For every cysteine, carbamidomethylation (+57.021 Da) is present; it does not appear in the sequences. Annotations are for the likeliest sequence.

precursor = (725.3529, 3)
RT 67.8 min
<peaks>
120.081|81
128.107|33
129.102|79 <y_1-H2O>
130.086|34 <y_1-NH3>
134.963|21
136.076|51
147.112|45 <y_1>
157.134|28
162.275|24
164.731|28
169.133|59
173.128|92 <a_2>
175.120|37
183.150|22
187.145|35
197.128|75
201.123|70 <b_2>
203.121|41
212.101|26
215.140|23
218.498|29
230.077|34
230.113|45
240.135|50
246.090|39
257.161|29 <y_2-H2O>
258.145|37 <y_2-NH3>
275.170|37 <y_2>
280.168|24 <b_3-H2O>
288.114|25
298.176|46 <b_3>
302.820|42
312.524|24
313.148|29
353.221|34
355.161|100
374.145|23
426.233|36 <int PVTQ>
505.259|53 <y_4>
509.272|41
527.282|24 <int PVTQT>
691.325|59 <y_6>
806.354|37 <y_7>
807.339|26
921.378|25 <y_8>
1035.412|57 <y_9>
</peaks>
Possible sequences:
- VTPVTQTIEAVNDDGETEQK (confidence 90%)
Elemental formula: C90H148N24O38; Mass error: -0.8 ppm; Intensity explained: 41%; Cleavages seen: 9 of 19; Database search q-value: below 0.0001; Measured neutral mass: 2173.037 Da; Residues whose order the peaks leave open: V1-T2, V4-V11, G15-E16, T17-E18

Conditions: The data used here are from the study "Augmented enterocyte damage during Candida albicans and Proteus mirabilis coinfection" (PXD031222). The study's record names Candida albicans and Proteus mirabilis HI4320. Sample conditions: strain: HI4320; medium: KBM cell culture medium; treatment: none (unconditioned medium); time: 5 h. Enzyme: trypsin. Instrument for these spectra: Q Exactive HF.